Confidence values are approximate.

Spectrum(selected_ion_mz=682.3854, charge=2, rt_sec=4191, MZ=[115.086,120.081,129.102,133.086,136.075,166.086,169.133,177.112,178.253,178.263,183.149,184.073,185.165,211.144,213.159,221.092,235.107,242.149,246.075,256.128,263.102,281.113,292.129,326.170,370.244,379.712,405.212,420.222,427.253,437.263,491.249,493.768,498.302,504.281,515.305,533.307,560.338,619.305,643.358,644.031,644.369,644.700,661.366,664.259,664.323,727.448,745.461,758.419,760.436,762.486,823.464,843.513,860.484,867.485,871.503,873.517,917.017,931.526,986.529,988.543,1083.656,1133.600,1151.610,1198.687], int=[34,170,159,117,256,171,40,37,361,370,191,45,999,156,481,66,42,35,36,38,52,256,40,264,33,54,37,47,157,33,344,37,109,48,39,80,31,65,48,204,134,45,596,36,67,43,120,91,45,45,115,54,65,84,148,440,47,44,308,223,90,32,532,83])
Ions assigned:
  120.081 immonium F
  136.075 immonium Y
  166.086 y1
  183.149 internal-PL-CO
  185.165 a2
  211.144 internal-PL
  213.159 b2
  221.092 internal-YG
  242.149 internal-LQ
  263.102 y2-H2O
  281.113 y2
  292.129 internal-YGA
  326.170 internal-PLD
  370.244 internal-KLQ
  420.222 internal-YGAK
  437.263 b8²⁺
  491.249 y4
  504.281 b5
  619.305 y5
  727.448 b7-H2O
  745.461 b7
  860.484 y7
  873.517 b8
  931.526 y8
  988.543 y9
  1083.656 b10
  1133.600 y10-H2O
  1151.610 y10
  1198.687 b11
ID: LVYGAKLQPLDF
Confidence: 99%
Mods: none
Formula: C66H102N14O17
Calculated monoisotopic mass: 1362.7547 Da
Error: +1.1 ppm
Bonds covered: 8 of 11
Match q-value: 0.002
Protein match: Antithrombin-III (SERPINC1, P01008)
Location: 196-207
Stretches of unproven order: L1-V2, K6-L7, P9-L10

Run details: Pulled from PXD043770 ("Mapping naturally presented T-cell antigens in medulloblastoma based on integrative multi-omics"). Origin (species): Homo sapiens. Experimental condition: material: brain tumor tissue; clinical group: medulloblastoma; extract: HLA class II immunoprecipitation (Tü39 and L243). These are peptides measured without any protease digest. Spectra were acquired by HCD fragmentation; the instrument was Orbitrap Fusion Lumos.